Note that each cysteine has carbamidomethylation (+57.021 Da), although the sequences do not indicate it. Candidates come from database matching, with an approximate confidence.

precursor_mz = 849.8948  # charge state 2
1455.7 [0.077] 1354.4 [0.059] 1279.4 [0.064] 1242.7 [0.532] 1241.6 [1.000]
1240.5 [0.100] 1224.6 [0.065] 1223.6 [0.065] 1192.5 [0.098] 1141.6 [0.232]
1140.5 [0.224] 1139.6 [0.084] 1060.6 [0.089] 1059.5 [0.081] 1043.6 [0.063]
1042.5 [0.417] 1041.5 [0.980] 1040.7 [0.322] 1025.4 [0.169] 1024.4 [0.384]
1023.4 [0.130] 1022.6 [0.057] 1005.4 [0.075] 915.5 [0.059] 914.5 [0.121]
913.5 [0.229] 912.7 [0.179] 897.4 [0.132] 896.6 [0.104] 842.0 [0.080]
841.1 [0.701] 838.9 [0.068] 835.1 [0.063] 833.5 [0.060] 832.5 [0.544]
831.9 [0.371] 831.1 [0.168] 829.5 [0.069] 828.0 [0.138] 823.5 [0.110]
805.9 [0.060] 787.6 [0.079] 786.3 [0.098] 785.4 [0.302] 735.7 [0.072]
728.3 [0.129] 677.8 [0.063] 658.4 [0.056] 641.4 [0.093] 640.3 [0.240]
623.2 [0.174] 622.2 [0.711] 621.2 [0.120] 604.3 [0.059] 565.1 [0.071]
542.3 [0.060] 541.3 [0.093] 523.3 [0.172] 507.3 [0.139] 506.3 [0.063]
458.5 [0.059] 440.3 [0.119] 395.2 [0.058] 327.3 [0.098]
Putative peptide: ENTITVQQYN(+0.98)SN(+0.98)GTK, probability 98%
Mods: deamidation on N10 and deamidation on N12
Calculated monoisotopic mass: 1697.7744 Da
Error: +0.4 ppm
Matched intensity: 66%
Backbone bonds with an ion: 9 of 14
From protein: Outer surface protein A (A0A0K0MFR0)
Residues: 203-217
Assigned peaks:
1455.7 [0.077][y13] 1354.4 [0.059][?] 1279.4 [0.064][?] 1242.7 [0.532][y11 isotope] 1241.6 [1.000][y11]
1240.5 [0.100][?] 1224.6 [0.065][?] 1223.6 [0.065][y11-H2O] 1192.5 [0.098][b10] 1141.6 [0.232][?]
1140.5 [0.224][y10] 1139.6 [0.084][?] 1060.6 [0.089][b9-NH3] 1059.5 [0.081][b9-H2O] 1043.6 [0.063][?]
1042.5 [0.417][y9 isotope] 1041.5 [0.980][y9] 1040.7 [0.322][?] 1025.4 [0.169][y9-NH3 isotope] 1024.4 [0.384][y9-NH3]
1023.4 [0.130][y9-H2O] 1022.6 [0.057][?] 1005.4 [0.075][?] 915.5 [0.059][?] 914.5 [0.121][?]
913.5 [0.229][y8] 912.7 [0.179][?] 897.4 [0.132][b8-NH3] 896.6 [0.104][b8-H2O] 842.0 [0.080][?]
841.1 [0.701][parent-H2O++] 838.9 [0.068][?] 835.1 [0.063][?] 833.5 [0.060][?] 832.5 [0.544][?]
831.9 [0.371][?] 831.1 [0.168][?] 829.5 [0.069][?] 828.0 [0.138][?] 823.5 [0.110][?]
805.9 [0.060][?] 787.6 [0.079][?] 786.3 [0.098][?] 785.4 [0.302][y7] 735.7 [0.072][?]
728.3 [0.129][y13++] 677.8 [0.063][y12++] 658.4 [0.056][b6] 641.4 [0.093][?] 640.3 [0.240][b6-H2O]
623.2 [0.174][y6 isotope] 622.2 [0.711][y6] 621.2 [0.120][y11++] 604.3 [0.059][y6-H2O] 565.1 [0.071][?]
542.3 [0.060][?] 541.3 [0.093][b5-H2O] 523.3 [0.172][?] 507.3 [0.139][y5] 506.3 [0.063][?]
458.5 [0.059][?] 440.3 [0.119][b4-H2O] 395.2 [0.058][?] 327.3 [0.098][b3-H2O]

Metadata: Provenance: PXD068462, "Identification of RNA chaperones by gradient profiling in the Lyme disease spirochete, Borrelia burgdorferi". organism=Borreliella burgdorferi. Gradient profiling of Borrelia burgdorferi lysate on a glycerol gradient to find RNA-binding proteins that co-sediment with small RNAs and nascent mRNAs. Proteins in each gradient fraction of one lysate were identified by label-free LC-MS/MS; candidate proteins were then tested for RNA chaperone activity in vitro. Experimental condition: run type: fraction series; strain: B31-5A4; material: cell lysate; medium: BSK-II medium; extract: glycerol gradient 10-40% fraction; fraction: fraction 3. Enzyme used for proteolysis: trypsin. Spectra from LTQ Orbitrap Velos, fragmentation method CID. MS2 resolution: low (0.5 m/z tolerance).